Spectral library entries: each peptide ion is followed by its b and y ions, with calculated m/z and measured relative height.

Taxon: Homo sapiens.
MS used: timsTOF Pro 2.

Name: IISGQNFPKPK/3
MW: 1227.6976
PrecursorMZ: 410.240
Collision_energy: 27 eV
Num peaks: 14
244.17 100 y2
371.23 58 b4
372.26 33 y3
429.75 58 y7(2+)
458.26 66 y8(2+)
469.31 57 y4
493.28 42 b9(2+)
501.77 81 y9(2+)
613.33 42 b6
616.38 40 y5
730.42 44 y6
858.48 31 y7
915.50 38 y8
1002.54 29 y9

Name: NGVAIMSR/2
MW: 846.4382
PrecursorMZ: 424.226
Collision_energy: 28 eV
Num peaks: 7
262.15 21 y2
342.18 20 b4
393.19 27 y3
506.28 100 y4
577.31 28 y5
673.33 21 b7
733.40 24 y7

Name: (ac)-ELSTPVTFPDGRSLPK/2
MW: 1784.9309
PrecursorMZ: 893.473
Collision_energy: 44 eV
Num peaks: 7
244.17 71 y2
669.35 100 b6
869.48 27 y8
917.46 24 b8
1129.54 63 b10
1186.56 84 b11
1542.78 29 b14

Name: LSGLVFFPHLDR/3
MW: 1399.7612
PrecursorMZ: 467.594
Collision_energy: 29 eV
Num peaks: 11
258.14 79 b3
290.15 100 y2
403.23 30 y3
470.30 48 b5
540.29 47 y4
617.37 62 b6
637.34 81 y5
784.41 51 y6
931.48 58 y7
1030.55 36 y8
1200.65 25 y10

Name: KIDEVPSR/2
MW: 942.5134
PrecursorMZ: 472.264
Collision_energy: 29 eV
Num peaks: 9
357.21 53 b3
359.20 73 y3
458.27 53 y4
486.26 45 b4
585.32 54 b5
587.31 48 y5
682.38 26 b6
702.34 100 y6
815.43 44 y7

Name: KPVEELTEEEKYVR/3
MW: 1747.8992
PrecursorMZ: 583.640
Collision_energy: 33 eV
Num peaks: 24
325.22 14 b3
437.25 16 y3
527.26 26 y8(2+)
565.35 40 y4
583.31 43 b5
583.81 13 y9(2+)
648.33 100 y10(2+)
694.39 24 y5
696.39 14 b6
712.85 39 y11(2+)
762.38 40 y12(2+)
797.44 12 b7
810.91 53 y13(2+)
823.43 54 y6
926.48 3 b8
952.47 7 y7
1053.52 23 y8
1055.53 6 b9
1166.61 32 y9
1184.57 16 b10
1295.65 7 y10
1312.66 7 b11
1424.69 21 y11
1523.76 4 y12

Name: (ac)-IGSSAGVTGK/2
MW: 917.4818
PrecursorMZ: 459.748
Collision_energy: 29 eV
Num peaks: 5
532.31 79 y6
614.31 74 b7
619.34 100 y7
706.37 74 y8
763.39 70 y9

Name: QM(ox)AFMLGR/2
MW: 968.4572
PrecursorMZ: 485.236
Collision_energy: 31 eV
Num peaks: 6
276.10 54 b2
345.22 59 y3
476.26 60 y4
623.33 44 y5
694.37 100 y6
841.41 33 y7